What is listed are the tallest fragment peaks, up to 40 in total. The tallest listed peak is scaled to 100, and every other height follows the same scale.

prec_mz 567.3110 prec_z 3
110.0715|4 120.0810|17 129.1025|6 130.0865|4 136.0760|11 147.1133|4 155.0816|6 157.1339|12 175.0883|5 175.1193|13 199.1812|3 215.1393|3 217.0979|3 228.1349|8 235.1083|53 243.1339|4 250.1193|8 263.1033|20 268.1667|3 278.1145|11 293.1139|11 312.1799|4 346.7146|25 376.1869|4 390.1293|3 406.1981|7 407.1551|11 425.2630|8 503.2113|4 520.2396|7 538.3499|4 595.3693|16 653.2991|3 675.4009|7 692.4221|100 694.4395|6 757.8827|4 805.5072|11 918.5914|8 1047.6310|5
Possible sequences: {"DFLNYELIPGILHR": 0.99}
Modifications: none
Elemental formula: C80H122N20O21
Theoretical neutral mass: 1698.9093 Da
Precursor error: +1.1 ppm
Cleavages seen: 11 of 13
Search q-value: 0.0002
Ion assignments: 110.0715 imm. H, 120.0810 imm. F, 136.0760 imm. Y, 155.0816 int PG, 175.1193 y1, 215.1393 int EL-CO, 228.1349 int LN, 235.1083 a2, 243.1339 int EL, 250.1193 int NY-CO, 263.1033 b2, 268.1667 int IPG, 278.1145 int NY, 293.1139 int YE, 312.1799 y2, 346.7146 y6²⁺, 376.1869 b3, 406.1981 int YEL, 407.1551 int NYE, 425.2630 y3, 520.2396 int LNYE, 538.3499 y4, 595.3693 y5, 653.2991 b5, 675.4009 y6-NH3, 692.4221 y6, 805.5072 y7, 918.5914 y8, 1047.6310 y9

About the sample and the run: Organism of origin: Triticum aestivum. Sample details: material: protoplasts; genotype: transient expression of TaSGT1-GFP; treatment: bait TaSGT1-GFP; time: 16 h after transfection; extract: immunoprecipitation eluate. The peptides result from digestion with trypsin. Note that fragmentation was by HCD.